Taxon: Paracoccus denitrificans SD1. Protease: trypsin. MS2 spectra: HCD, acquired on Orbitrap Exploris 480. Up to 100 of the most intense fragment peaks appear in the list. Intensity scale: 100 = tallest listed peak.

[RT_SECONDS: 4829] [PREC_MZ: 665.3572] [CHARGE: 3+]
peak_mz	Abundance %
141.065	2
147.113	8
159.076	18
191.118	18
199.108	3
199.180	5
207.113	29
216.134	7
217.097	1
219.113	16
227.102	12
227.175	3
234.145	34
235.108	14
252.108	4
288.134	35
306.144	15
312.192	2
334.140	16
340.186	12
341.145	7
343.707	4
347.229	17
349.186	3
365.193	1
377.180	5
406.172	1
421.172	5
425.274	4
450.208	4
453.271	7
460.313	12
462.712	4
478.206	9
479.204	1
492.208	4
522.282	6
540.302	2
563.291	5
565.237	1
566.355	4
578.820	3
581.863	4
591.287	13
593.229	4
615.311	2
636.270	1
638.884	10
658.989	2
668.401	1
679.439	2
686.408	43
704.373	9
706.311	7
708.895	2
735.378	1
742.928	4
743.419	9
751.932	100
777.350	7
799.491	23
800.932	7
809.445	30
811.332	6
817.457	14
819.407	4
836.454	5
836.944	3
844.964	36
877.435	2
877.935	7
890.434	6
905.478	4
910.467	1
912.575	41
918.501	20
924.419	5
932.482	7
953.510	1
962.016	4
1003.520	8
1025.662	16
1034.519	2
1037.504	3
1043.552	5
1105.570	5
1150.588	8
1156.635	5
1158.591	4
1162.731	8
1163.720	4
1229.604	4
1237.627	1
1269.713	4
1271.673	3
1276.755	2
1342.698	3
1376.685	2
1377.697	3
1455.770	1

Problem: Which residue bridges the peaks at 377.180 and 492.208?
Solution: The match is aspartate (D): gap 115.028, residue mass 115.027.

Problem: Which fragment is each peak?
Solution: b2-H2O 141.065; y1 147.113; b2 159.076; int. FA-CO 191.118; int. PE-CO 199.108; int. II-CO 199.180; int. SF-CO 207.113; y2-H2O 216.134; int. SF-H2O 217.097; int. FA 219.113; int. PE 227.102; int. II 227.175; y2 234.145; int. SF 235.108; int. NH 252.108; b3-H2O 288.134; b3 306.144; int. FAD 334.140; int. LPE 340.186; int. PEN 341.145; y6^2 343.707; y3 347.229; a4 349.186; int. NHI 365.193; b4 377.180; int. SFAD 421.172; int. ILPE 453.271; y4 460.313; int. PENH 478.206; b5 492.208; int. PEIIS 540.302; y10^2 581.863; int. PENHI 591.287; y11^2 638.884; y6-H2O 668.401; y6 686.408; int. PENHII 704.373; y13-H2O^2 742.928; y13-NH3^2 743.419; y13^2 751.932; y7 799.491; y14-NH3^2 800.932; y14^2 809.445; y15-NH3^2 836.454; y15^2 844.964; y8 912.575; y16^2 918.501; y17^2 962.016; y9 1025.662; y11 1276.755

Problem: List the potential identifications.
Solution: ASFADPENHIILPEIISK
Confidence: 0.99

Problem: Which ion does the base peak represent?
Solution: For m/z 751.932, the assignment is y13^2: the last 13 residues (PENHIILPEIISK), charge 2+.

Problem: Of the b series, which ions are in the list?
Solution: b2, b3, b4 and b5.

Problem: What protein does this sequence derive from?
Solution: L-aspartate-binding protein / L-glutamate-binding protein / L-glutamine-binding protein / L-asparagine-binding protein (Pden_0793, A1B061), residues 207 to 224.

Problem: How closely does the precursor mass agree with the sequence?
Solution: Error in ppm: -1.1 (calculated m/z 665.3580).